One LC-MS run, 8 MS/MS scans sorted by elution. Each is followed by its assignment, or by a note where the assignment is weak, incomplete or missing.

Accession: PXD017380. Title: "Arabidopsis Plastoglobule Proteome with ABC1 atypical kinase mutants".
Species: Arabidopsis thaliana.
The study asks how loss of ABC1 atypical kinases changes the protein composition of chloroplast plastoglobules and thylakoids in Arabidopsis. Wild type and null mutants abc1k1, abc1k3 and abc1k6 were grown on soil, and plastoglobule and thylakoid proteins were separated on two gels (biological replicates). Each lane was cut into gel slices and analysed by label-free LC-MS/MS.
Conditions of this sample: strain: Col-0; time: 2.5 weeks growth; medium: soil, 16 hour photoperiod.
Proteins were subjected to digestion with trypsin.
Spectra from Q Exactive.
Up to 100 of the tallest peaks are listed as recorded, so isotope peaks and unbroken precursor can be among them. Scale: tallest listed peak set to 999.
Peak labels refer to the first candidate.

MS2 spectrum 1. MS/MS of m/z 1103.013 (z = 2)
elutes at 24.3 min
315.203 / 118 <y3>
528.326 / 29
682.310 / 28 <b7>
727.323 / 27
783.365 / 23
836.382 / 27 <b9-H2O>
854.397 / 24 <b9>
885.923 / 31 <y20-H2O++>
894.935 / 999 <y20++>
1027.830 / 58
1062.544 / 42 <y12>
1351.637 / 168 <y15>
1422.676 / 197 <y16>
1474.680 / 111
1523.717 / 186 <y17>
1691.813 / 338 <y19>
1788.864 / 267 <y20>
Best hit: AEDTPPATASSDSSSTTAAAAPAK
Estimated confidence: highly likely
Modifications: none | Chemical formula: C89H145N25O40 | Peptide ends: one end was not made by the enzyme

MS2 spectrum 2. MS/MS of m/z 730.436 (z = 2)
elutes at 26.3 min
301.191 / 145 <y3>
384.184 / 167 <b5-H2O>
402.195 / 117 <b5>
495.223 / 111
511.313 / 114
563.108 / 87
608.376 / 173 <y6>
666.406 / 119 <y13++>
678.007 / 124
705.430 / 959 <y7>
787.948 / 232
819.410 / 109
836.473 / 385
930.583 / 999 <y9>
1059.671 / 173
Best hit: GATATKPKPPPIGPK
Estimated confidence: highly likely
Modifications: none | Chemical formula: C67H114N18O18 | Peptide ends: one end was not made by the enzyme

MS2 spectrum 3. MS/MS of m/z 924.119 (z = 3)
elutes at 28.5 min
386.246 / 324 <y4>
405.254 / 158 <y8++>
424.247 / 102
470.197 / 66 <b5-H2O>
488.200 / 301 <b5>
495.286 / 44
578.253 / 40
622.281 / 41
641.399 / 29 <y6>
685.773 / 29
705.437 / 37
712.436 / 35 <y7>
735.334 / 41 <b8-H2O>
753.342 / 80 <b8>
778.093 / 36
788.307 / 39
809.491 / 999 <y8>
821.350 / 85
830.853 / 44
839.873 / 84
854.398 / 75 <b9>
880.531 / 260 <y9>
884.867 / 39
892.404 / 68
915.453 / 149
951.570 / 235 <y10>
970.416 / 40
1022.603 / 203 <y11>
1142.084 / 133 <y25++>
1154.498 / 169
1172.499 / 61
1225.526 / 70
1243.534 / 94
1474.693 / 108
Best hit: AAEDTPPATASSDSSSTTAAAAPAK[+27.9949]VPAAK
Estimated confidence: about even

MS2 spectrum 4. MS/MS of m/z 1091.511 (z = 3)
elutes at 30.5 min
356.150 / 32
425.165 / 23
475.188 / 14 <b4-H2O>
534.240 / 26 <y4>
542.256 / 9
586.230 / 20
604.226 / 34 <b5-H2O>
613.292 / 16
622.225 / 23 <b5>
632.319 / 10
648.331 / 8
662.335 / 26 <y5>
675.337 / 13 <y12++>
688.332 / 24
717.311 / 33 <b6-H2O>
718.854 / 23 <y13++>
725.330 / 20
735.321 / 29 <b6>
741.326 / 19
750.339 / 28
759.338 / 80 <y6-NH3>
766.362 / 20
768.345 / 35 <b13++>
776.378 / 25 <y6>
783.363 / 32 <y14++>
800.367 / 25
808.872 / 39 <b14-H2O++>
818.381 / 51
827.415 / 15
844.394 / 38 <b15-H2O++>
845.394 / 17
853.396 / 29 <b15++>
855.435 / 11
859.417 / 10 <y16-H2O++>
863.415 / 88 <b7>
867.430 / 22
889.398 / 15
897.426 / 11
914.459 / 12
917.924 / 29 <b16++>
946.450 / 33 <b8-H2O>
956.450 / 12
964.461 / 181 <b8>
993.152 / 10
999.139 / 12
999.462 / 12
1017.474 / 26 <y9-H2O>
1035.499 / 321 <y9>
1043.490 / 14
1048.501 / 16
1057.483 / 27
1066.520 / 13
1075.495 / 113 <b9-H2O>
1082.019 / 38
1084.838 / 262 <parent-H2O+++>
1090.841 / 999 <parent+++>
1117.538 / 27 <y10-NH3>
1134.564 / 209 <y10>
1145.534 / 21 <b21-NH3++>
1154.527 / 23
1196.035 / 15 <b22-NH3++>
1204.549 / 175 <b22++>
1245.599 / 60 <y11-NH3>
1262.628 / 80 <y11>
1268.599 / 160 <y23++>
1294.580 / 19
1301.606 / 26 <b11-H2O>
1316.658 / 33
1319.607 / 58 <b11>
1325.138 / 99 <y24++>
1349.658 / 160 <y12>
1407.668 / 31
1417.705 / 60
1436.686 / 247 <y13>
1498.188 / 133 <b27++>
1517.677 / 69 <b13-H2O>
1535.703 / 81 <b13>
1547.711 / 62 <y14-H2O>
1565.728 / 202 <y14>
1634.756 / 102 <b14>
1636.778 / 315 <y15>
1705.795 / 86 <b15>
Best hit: EFESELKTEPEESVAESSQVATSNKEEEK at M+2
Estimated confidence: almost certain
Modifications: none | Chemical formula: C136H216N34O59

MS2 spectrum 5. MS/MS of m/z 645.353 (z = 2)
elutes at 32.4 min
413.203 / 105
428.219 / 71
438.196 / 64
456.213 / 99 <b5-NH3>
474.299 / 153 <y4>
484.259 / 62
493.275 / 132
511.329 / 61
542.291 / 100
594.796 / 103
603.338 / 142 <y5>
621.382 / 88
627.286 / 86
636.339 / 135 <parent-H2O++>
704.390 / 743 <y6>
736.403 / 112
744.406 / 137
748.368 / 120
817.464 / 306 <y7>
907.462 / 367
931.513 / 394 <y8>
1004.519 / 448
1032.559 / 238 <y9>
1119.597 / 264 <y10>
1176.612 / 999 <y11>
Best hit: IGSTNITES[+27.9949]IVK
Estimated confidence: highly likely
Modifications: formylation on S9 | Chemical formula: C55H96N14O21 | Protein match: Small ribosomal subunit protein uS8c (rps8, P56801) | Location: 26-37

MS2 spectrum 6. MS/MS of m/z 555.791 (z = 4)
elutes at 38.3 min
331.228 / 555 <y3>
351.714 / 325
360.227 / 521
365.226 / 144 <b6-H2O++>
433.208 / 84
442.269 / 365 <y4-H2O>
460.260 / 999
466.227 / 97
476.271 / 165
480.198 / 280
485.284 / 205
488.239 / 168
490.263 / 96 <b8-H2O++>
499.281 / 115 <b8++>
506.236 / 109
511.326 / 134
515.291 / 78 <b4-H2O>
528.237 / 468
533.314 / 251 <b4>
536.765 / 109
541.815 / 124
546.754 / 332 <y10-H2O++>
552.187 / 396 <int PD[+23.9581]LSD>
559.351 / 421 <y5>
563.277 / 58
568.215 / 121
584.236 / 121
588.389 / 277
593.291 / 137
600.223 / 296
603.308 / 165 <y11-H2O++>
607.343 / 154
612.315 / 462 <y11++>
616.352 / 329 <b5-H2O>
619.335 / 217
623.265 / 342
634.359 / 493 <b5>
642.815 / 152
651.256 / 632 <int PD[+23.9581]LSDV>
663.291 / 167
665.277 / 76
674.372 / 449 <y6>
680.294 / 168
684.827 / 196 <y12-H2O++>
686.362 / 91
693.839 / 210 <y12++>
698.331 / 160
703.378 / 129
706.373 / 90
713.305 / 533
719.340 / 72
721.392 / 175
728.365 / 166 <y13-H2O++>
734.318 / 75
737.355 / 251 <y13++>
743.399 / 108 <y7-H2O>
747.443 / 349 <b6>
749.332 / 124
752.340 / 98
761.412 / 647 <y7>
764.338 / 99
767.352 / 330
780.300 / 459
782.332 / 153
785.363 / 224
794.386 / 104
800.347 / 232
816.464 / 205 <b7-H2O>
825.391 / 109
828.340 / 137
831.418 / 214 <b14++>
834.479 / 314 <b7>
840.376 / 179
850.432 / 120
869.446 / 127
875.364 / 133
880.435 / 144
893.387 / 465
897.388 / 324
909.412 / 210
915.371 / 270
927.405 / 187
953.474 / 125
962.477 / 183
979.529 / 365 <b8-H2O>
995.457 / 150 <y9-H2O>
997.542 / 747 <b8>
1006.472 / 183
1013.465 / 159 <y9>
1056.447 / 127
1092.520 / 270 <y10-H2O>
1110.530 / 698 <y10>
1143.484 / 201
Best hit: KKFETLSYLPDLSDVELAK with an aluminium ion in place of three protons (+23.958 Da) (unlocalised)
Estimated confidence: highly likely

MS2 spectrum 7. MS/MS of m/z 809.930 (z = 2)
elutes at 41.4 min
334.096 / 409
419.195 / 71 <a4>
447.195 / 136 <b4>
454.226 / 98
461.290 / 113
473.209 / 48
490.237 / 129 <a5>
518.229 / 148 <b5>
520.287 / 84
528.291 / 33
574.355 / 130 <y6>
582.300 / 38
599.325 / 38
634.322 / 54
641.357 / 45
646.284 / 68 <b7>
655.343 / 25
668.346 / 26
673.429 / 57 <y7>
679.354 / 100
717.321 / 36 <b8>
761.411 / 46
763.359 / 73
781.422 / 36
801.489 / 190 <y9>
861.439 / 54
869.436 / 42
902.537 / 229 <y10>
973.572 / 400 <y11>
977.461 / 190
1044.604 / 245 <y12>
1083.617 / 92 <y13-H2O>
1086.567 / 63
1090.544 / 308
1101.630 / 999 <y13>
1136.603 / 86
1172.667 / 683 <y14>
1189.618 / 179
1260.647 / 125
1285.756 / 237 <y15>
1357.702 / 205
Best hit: N[+0.9840]AM[+15.9949]LAGAATGAVLSAVGK
Estimated confidence: highly likely
Modifications: deamidation on N1 and oxidation on M3 | Chemical formula: C68H119N19O24S | Protein match: Outer envelope pore protein 16-1, chloroplastic (OEP161, Q9ZV24) | Location: 102-119

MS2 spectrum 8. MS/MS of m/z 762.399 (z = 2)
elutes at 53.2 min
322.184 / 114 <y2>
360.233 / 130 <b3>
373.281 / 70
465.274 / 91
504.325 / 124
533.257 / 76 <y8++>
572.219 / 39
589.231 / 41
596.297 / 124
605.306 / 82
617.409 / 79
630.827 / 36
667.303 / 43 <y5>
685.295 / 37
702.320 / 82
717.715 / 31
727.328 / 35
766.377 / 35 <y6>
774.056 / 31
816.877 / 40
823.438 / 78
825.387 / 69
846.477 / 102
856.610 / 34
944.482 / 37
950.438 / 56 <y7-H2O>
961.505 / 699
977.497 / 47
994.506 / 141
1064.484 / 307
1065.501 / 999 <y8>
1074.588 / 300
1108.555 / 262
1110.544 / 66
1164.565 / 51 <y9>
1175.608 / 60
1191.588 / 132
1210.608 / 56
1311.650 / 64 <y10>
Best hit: VLFVPW[+15.9949]VETDFR
Estimated confidence: about even
Competing matches: VLFVP[+15.9949]WVETDFR (less likely)